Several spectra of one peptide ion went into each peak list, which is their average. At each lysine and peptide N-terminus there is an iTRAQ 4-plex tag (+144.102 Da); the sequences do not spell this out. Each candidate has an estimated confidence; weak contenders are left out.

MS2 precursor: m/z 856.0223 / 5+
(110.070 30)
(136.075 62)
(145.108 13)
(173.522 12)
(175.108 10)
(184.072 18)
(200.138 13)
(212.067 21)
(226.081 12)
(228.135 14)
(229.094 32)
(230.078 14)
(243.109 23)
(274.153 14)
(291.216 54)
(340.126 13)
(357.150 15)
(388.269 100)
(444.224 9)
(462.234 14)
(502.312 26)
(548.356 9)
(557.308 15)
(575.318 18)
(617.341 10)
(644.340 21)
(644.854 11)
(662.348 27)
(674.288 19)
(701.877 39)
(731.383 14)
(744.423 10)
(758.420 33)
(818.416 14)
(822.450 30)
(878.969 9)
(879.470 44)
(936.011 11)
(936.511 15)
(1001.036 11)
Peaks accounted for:
imm Y: 136.075
intact tag: 145.108
internal NI-CO: 200.138
internal NI: 228.135
internal NN: 229.094
internal ND: 230.078
internal QN: 243.109
b1: 274.153
y1: 291.216
internal QNN: 357.150
y2: 388.269
b3-H2O: 444.224
b3: 462.234
y3: 502.312
b4-H2O: 557.308
b4: 575.318
y4: 617.341
b5-H2O: 644.340
b9^2: 644.854
b5: 662.348
b10^2: 701.877
y5: 731.383
b11^2: 758.420
y6: 818.416
b12^2: 822.450
b13^2: 879.470
b14^2: 936.011
b14^2 M+1: 936.511
Proposed peptides:
1. ETSLSPQKENIQNIEQNNINNQYNQNNSNDNPK, probability 0.99
Modifications: only the fixed ones; Elemental formula: C168[13C]9H283N54[15N]3O66; Order taken from the database: T2-S3, P6-E9, E15-N27

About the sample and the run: In terms of species, the sample is from Plasmodium falciparum. Which fragmentation method? HCD.